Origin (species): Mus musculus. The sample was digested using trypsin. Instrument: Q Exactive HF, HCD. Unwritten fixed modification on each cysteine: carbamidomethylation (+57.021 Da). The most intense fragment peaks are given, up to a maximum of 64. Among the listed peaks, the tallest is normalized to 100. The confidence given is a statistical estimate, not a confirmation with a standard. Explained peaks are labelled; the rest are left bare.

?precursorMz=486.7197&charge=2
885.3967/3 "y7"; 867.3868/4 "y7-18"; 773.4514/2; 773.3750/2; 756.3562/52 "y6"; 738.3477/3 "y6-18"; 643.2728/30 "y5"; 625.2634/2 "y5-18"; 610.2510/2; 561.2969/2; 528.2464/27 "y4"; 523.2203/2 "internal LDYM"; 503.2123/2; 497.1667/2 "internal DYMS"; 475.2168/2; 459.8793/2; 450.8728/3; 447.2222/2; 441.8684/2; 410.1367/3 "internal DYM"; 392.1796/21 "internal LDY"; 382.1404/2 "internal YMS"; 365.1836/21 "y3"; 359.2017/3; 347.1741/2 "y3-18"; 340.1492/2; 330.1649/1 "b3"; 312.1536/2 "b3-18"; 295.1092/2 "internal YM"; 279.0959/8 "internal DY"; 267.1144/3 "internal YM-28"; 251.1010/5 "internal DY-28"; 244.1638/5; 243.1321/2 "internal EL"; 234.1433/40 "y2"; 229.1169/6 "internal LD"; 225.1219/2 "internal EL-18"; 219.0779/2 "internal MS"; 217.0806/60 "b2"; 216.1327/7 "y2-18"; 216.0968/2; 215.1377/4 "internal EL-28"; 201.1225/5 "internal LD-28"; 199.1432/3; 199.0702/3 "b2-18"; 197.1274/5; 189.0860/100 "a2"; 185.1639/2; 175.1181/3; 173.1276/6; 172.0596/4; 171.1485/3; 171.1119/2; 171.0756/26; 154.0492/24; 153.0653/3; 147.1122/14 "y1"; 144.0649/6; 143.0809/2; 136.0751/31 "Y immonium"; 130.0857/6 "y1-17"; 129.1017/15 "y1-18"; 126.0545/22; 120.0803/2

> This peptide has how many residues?
8 residues.

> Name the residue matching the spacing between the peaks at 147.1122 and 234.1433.
The spacing comes out at 87.0311. That corresponds to serine (S), residue mass 87.0320.

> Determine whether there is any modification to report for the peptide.
No modifications to list.

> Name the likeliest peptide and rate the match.
SELDYMSK, 0.99

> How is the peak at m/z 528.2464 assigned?
Peak at m/z 528.2464, assigned y4: the last 4 residues (YMSK), charge 1+.

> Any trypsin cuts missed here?
Zero.

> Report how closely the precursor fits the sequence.
From the calculated m/z, 486.7208, an error of -2.2 ppm follows.

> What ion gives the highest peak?
m/z 189.0860 represents a2, namely the first 2 residues (SE), charge 1+, minus CO.